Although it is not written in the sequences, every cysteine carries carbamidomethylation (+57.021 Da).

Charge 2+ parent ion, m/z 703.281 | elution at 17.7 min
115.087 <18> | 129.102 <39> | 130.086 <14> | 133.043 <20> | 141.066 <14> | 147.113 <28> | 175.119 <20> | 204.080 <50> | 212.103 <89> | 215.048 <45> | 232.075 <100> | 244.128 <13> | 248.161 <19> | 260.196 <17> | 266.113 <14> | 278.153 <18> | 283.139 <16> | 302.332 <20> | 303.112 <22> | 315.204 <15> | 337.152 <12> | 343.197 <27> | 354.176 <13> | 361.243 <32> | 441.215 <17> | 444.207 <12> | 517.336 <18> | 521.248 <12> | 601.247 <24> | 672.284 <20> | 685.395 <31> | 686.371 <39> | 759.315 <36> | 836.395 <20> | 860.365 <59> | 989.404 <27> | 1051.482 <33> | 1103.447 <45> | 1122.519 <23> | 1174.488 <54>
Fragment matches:
* 129.102 = y1-H2O+
* 130.086 = y1-NH3+
* 133.043 = Imm-C(cam)
* 147.113 = y1+
* 204.080 = a2+
* 232.075 = b2+
* 278.153 = y2+
* 303.112 = b3+
* 441.215 = y3+
* 601.247 = y4+
* 672.284 = y5+
* 759.315 = y6+
* 860.365 = y7+
* 989.404 = y8+
* 1103.447 = y9+
* 1174.488 = y10+
Likeliest peptide: ACANETSACYMK (prob. 99%)
Molecular formula: C55H88N16O21S3; Calculated mass: 1404.5472 Da; Explained intensity: 50%; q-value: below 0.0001; Taxon: Giardia duodenalis; Observed mass: 1404.547 Da; Order not fixed by the main ion series: A1-C2

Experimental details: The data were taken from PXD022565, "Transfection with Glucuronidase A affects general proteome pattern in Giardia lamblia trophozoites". Sample species: Giardia duodenalis assemblage B. The sample: strain: WBC6; material: trophozoites; genotype: wild type (untransfected); medium: modified TYI-S-33. Digestion: trypsin. MS/MS on Q Exactive HF, fragmentation by HCD.